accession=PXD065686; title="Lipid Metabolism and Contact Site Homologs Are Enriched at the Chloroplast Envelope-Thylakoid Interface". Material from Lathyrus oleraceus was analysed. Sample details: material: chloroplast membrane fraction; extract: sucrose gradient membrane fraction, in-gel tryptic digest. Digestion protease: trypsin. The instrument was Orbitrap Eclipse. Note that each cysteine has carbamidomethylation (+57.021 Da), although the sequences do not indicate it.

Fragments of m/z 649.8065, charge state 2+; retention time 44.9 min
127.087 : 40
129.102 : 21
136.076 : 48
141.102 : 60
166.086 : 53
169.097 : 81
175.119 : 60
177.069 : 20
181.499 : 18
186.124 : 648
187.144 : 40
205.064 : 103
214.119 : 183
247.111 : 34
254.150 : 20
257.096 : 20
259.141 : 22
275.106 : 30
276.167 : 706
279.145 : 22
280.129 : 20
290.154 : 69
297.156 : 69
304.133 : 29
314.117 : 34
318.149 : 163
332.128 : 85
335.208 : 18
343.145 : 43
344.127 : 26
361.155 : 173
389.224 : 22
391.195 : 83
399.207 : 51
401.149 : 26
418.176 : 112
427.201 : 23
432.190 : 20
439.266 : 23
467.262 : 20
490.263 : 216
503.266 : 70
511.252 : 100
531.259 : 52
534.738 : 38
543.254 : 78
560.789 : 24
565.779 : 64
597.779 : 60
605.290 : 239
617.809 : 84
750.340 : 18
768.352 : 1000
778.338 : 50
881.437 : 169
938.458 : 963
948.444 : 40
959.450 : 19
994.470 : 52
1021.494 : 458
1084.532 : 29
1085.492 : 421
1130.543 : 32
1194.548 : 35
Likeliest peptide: NVM(ox)GIYDVDTR - 0.99
PTMs: oxidation on M3; Molecular formula: C54H87N15O20S; Calculated mass: 1297.5973 Da; Species: Pisum sativum; Neutral mass: 1297.598 Da
What each peak is:
| m/z | ion |
|---|---|
| 175.119 | y(1) |
| 276.167 | y(2) |
| 391.195 | y(3) |
| 490.263 | y(4) |
| 605.290 | y(5) |
| 768.352 | y(6) |
| 881.437 | y(7) |
| 938.458 | y(8) |
| 1085.492 | y(9) |
| 543.254 | y(9)++ |
| 214.119 | b(2) |
| 361.155 | b(3) |
| 418.176 | b(4) |
| 531.259 | b(5) |
| 259.141 | y(2)-NH3 |
| 750.340 | y(6)-H2O |
| 1021.494 | y(9)-CH4SO |
| 511.252 | y(9)-CH4SO++ |
| 534.738 | y(9)-NH3++ |
| 297.156 | b(3)-CH4SO |
| 343.145 | b(3)-H2O |
| 344.127 | b(3)-NH3 |
| 401.149 | b(4)-NH3 |
| 467.262 | b(5)-CH4SO |
| 959.450 | b(9)-CH4SO |
| 186.124 | a(2) |
| 503.266 | a(5) |
| 617.809 | parent-CH4SO++ |
| 177.069 | int(M(ox)G-CO) |
| 205.064 | int(M(ox)G) |
| 247.111 | int(VM(ox)) |
| 304.133 | int(VM(ox)G) |
| 318.149 | int(M(ox)GI) |
| 136.076 | immonium Y |